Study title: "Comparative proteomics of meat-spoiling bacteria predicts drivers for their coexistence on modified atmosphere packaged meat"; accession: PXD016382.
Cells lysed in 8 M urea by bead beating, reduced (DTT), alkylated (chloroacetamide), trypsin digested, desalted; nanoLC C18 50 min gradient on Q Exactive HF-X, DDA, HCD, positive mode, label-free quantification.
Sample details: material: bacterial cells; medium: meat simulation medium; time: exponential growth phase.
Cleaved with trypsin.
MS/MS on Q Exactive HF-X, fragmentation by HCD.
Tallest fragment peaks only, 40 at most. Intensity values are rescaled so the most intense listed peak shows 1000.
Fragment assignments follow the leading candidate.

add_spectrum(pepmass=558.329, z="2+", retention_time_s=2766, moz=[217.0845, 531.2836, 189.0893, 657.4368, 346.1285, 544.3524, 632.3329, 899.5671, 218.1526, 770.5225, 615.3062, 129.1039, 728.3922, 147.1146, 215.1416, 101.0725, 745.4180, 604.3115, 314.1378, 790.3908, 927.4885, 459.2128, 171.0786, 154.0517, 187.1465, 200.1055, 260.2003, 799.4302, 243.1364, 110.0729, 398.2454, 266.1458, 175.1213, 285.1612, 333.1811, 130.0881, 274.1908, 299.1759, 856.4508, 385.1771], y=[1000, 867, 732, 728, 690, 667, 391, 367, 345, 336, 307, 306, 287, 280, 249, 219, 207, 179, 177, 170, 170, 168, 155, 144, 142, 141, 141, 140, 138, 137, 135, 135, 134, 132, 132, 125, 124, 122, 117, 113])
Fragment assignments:
147.11 → y(1) +K
260.20 → y(2) +I
544.35 → y(5) +GQV
657.44 → y(6) +I
770.52 → y(7) +I
899.57 → y(8) +E
217.08 → b(2) +SE
346.13 → b(3) +E
459.21 → b(4) +I
856.45 → b(8)
129.10 → y(1)-18
130.09 → y(1)-17
189.09 → a(2)
215.14 → internal-EI-28
243.14 → internal-EI
285.16 → internal-GQV
299.18 → internal-IGQ
398.25 → internal-IGQV
101.07 → imm(Q)
First choice: SEEIIGQVIK (99%)
Mods: none | Chemical formula: C49H86N12O17 | Cleavages seen: 6 of 9 | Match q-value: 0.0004 | Neutral mass: 1114.643 Da
Further peaks fit a co-eluting peptide: DKLEEIAQLTPTDAK, 3+, precursor 557.97. Ions: y(2) 218.15, y(3) 333.18, y(5) 531.28, b(5) 615.31, y(6) 632.33, b(6) 728.39, y(7) 745.42, b(7) 799.43, b(8) 927.49